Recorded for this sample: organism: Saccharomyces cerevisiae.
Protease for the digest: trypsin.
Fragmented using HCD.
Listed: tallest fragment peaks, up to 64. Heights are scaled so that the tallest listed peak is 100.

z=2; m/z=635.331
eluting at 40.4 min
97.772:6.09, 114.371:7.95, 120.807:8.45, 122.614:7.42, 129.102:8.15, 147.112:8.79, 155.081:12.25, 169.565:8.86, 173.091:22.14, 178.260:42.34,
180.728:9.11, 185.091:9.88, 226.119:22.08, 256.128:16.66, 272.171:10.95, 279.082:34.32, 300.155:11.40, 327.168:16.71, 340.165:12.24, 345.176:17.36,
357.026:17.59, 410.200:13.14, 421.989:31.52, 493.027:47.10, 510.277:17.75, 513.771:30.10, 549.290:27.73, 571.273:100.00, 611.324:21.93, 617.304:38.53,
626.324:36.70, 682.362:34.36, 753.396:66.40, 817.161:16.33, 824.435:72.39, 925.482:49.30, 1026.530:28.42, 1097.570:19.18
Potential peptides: {"ATATTAAATHTPR": "99%"}
Mods: none | Formula: C52H88N18O19 | Theoretical neutral mass: 1268.6473 Da | Intensity explained: 53% | Bond coverage: 9 of 12 | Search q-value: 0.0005 | Observed mass: 1268.647 Da | Residues whose order the peaks leave open: A1-T2, H10-T11, P12-R13
Identified fragments:
272.17	y2+
510.28	y4+
611.32	y5+
682.36	y6+
753.40	y7+
824.44	y8+
925.48	y9+
1026.53	y10+
513.77	y10++
1097.57	y11+
549.29	y11++
173.09	b2+
345.18	b4+
155.08	b2-H2O+
226.12	b3-H2O+
327.17	b4-H2O+
626.32	precursor-H2O++